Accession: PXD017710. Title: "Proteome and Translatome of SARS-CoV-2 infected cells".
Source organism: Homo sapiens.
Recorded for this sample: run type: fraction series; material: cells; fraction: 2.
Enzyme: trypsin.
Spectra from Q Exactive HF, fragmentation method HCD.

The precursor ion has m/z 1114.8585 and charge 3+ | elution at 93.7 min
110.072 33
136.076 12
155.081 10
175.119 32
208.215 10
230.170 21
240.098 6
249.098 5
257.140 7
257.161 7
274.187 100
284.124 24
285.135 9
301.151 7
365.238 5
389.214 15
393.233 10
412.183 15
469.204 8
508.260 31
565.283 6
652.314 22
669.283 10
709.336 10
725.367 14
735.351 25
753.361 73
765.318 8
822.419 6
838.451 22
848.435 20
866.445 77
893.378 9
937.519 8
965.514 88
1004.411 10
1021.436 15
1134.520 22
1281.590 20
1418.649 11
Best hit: [TMT6plex]-YDGSTIVPGEQGAEYQHFIQQC[Carbamidomethyl]TDDVR [high]
Mods: a TMT 6/10/11-plex tag on the N-terminus and carbamidomethylation on C22 | Calculated mass: 3341.5462 Da | Precursor error: +2.2 ppm | Cleavages seen: 16 of 26 | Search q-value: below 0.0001 | Protein: Coactosin-like protein (COTL1, Q14019) | Location: 31-57
Fragment annotation:
ion	m/z
y2	274.187
b7	965.514
b6	866.445
b5	753.361
imm(H)	110.072
y1	175.119
b2	508.260
b5-H2O	735.351
internal PGE	284.124
a6	838.451
b4	652.314
y9	1134.520
whole tag	230.170
b6-H2O	848.435
y10	1281.590
y3	389.214
internal PGEQ	412.183
y8	1021.436
a5	725.367
imm(Y)	136.076
y11	1418.649
b1	393.233
y8-NH3	1004.411
internal PG	155.081
internal HF	285.135
y7	893.378
y6	765.318
a7	937.519
internal PGEQG	469.204
internal HF-CO	257.140
y2-NH3	257.161
b3	565.283
a1	365.238